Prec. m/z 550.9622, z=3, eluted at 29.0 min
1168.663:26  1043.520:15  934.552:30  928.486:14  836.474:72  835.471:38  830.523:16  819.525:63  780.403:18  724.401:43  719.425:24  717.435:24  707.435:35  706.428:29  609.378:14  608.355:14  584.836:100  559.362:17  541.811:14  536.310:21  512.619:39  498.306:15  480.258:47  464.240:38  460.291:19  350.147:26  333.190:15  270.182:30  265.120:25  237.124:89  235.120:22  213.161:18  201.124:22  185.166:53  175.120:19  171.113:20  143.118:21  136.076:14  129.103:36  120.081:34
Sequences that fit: {"DLRIPEFGDKFASR": "firm, 99%"}
Modifications: none
Formula: C74H115N21O22
Monoisotopic mass: 1649.8526 Da
Error: +7.4 ppm
Bonds covered: 9 of 13
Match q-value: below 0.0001
Protein: DNA-directed RNA polymerase subunit beta (rpoB1, Q6LXI9)
Position in protein: 354-367
Assigned peaks:
1168.663:26[unassigned]  1043.520:15[b9]  934.552:30[unassigned]  928.486:14[b8]  836.474:72[unassigned]  835.471:38[unassigned]  830.523:16[unassigned]  819.525:63[unassigned]  780.403:18[y7]  724.401:43[b6]  719.425:24[unassigned]  717.435:24[unassigned]  707.435:35[unassigned]  706.428:29[unassigned]  609.378:14[unassigned]  608.355:14[y5]  584.836:100[unassigned]  559.362:17[unassigned]  541.811:14[unassigned]  536.310:21[unassigned]  512.619:39[y13(3+)]  498.306:15[b4]  480.258:47[y4]  464.240:38[y8(2+)]  460.291:19[unassigned]  350.147:26[unassigned]  333.190:15[y3]  270.182:30[unassigned]  265.120:25[unassigned]  237.124:89[unassigned]  235.120:22[unassigned]  213.161:18[unassigned]  201.124:22[a2]  185.166:53[unassigned]  175.120:19[y1]  171.113:20[unassigned]  143.118:21[unassigned]  136.076:14[unassigned]  129.103:36[unassigned]  120.081:34[F immonium]
Looks chimeric with: VLGLVPHDPLLHAIR [z=3] - b2 213.161, b3 270.182, y7 819.525, y8 934.552, y10 1168.663

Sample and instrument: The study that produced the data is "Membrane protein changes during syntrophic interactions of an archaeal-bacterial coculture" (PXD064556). Species in the dataset: Nitratidesulfovibrio vulgaris str. Hildenborough and Methanococcus maripaludis S2. The sample: material: whole cells; medium: CCMA medium, anaerobic, 37 °C; time: stationary phase. The peptides come from proteins digested with trypsin. Fragmentation by HCD; spectra measured on Orbitrap Exploris 480.